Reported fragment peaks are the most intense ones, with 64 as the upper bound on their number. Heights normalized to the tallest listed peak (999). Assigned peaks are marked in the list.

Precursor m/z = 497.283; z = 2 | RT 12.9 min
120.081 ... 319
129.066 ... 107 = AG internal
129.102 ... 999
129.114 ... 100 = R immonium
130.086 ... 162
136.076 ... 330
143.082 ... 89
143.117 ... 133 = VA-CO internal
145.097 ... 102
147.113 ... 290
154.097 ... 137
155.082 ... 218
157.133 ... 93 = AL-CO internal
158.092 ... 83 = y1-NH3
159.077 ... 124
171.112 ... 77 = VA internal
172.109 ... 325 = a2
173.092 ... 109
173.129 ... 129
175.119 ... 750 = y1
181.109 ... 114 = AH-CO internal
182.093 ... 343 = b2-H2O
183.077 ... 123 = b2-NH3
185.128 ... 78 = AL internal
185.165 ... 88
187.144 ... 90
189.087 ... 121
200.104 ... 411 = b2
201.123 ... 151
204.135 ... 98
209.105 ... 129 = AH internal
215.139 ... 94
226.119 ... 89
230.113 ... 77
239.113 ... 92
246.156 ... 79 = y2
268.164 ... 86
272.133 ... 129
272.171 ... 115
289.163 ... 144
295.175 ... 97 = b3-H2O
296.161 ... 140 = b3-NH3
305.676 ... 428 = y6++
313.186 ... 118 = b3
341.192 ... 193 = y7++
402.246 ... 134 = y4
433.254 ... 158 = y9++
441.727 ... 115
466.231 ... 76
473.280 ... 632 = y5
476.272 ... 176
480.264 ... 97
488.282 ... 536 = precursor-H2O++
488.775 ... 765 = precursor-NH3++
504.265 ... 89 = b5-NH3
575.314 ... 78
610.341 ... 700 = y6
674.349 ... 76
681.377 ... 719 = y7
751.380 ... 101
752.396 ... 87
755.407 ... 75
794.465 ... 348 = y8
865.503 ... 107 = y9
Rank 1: QALAHAGVAR
Estimated confidence: 0.99
Calculated monoisotopic mass: 992.5516 Da | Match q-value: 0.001 | Observed mass: 992.551 Da

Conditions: Sample conditions: material: tomb wall material. The proteins were cleaved with trypsin. Instrument used: Orbitrap Exploris 480.